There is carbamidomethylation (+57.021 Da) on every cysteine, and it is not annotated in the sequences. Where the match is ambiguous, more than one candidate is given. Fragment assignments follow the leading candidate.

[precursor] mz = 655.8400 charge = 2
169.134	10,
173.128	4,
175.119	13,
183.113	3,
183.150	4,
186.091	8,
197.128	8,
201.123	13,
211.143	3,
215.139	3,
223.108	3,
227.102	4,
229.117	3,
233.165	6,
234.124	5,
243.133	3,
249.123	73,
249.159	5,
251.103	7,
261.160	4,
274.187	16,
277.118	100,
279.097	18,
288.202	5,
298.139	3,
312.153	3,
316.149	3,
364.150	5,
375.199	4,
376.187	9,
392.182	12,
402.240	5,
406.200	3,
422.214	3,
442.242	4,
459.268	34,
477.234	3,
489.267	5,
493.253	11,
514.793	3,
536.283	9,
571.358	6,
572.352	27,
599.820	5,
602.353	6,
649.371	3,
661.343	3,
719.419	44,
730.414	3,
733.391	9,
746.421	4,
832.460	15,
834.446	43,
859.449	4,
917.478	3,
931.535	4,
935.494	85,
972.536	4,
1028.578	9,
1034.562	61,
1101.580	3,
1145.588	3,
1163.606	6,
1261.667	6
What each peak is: 173.13 (VT-CO internal), 175.12 (y1), 183.11 (VT-H2O internal), 201.12 (VT internal), 229.12 (EV internal), 233.17 (FI-CO internal), 249.12 (a2), 261.16 (FI internal), 277.12 (b2), 288.20 (y2), 298.14 (VTD-H2O internal), 316.15 (VTD internal), 364.15 (TDF internal), 376.19 (b3), 442.24 (y4-NH3), 459.27 (y4), 477.23 (b4), 572.35 (y5), 719.42 (y6), 834.45 (y7), 917.48 (y8-H2O), 935.49 (y8), 1034.56 (y9), 1145.59 (y10-H2O), 1163.61 (y10)
Call: FEVTDFIGNIR
Reliability: almost certain, 99%
Modified residues: none; Molecular formula: C60H91N15O18; Calculated mass: 1309.6667 Da; Intensity explained: 70%; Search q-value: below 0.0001; Source protein: Lysine--tRNA ligase (lysS, O67258); Location: 44-54; Taxon: Aquifex aeolicus; Neutral mass: 1309.665 Da; Order not shown by the fragments: G8-N9
Probable co-eluting peptide: LYELVGHLAAHVDTEDNPLFDVR (4+), giving 274.19 (y2), 406.20 (b3), 536.28 (y4), 649.37 (y5), 746.42 (y6)

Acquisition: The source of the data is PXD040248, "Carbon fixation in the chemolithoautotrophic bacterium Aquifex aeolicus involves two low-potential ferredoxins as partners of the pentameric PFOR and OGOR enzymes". This one is from Aquifex aeolicus. Experimental condition: strain: VF5; material: cells; medium: SME mineral medium with thiosulfate under H2/CO2; time: late exponential phase; extract: total protein extract (5% SDS), S-Trap digestion. The digesting enzyme was trypsin. Instrument used: Q Exactive. Fragmentation used: HCD.